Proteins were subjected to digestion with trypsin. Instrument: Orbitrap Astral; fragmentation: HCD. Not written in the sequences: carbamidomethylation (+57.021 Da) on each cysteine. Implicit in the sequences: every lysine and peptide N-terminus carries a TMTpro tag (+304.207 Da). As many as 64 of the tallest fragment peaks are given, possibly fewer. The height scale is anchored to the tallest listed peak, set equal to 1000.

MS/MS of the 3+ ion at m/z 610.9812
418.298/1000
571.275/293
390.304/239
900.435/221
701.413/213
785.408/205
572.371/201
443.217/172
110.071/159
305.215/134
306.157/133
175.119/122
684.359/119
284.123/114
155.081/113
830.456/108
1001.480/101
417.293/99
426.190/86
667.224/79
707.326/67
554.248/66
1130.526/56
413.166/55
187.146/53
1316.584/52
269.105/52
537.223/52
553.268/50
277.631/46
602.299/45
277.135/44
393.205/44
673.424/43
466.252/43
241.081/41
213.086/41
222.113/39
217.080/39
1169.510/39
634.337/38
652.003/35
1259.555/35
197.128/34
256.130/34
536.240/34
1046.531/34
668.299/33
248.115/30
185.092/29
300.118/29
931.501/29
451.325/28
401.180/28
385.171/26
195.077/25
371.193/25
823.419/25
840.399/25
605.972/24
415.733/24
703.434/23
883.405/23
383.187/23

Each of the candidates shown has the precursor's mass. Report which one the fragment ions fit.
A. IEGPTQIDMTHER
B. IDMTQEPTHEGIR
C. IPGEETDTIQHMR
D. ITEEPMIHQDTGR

C: IPGEETDTIQHMR. For the b and y ions, the match counts are 5 for A, 3 for B, 20 for C and 3 for D.

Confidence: high, 99%
Fragment ions:
y1 175.12
y2 306.16
y3 443.22
y3^2 222.11
y4 571.28
y5 684.36
y6 785.41
y6^2 393.21
y7 900.44
y8 1001.48
y9 1130.53
y10 1259.56
y11 1316.58
y12^2 707.33
b1 418.30
b3 572.37
b4 701.41
b5 830.46
b6 931.50
b7 1046.53
y3-NH3 426.19
y4-H2O 553.27
y4-NH3 554.25
y4-NH3^2 277.63
y7-NH3 883.41
a1 390.30
int(PG) 155.08
int(TD) 217.08
int(HM) 269.11
int(PGE) 284.12
int(PGEE) 413.17
immonium H 110.07
cleaved tag 305.22